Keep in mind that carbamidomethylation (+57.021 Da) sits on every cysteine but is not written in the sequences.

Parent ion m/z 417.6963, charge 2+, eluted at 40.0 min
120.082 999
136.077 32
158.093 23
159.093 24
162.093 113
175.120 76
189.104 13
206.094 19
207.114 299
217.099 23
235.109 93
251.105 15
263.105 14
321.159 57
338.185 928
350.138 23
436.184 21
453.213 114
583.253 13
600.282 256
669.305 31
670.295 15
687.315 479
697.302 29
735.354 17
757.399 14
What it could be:
1) FSFDYR, 99%
Elemental formula: C40H51N9O11 | Monoisotopic mass: 833.3708 Da | Mass error: +8.7 ppm | Bonds covered: 5 of 5 | Protein: Protein disulfide-isomerase A4 (PDIA4, P13667) | Precursor neutral mass: 833.378 Da
Assignments: {"y1 +R": 175.120, "y2 +Y": 338.185, "y3 +D": 453.213, "y4 +F": 600.282, "y5 +S": 687.315, "b2 +FS": 235.109, "y1-NH3": 158.093, "y2-NH3": 321.159, "y3-NH3": 436.184, "y4-NH3": 583.253, "y5-H2O": 669.305, "y5-NH3": 670.295, "b2-H2O": 217.099, "a2": 207.114, "int(FD)": 263.105, "int(SFD)": 350.138, "immonium F": 120.082, "immonium Y": 136.077}

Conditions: The sample was taken from Homo sapiens. The peptide ions were fragmented by HCD.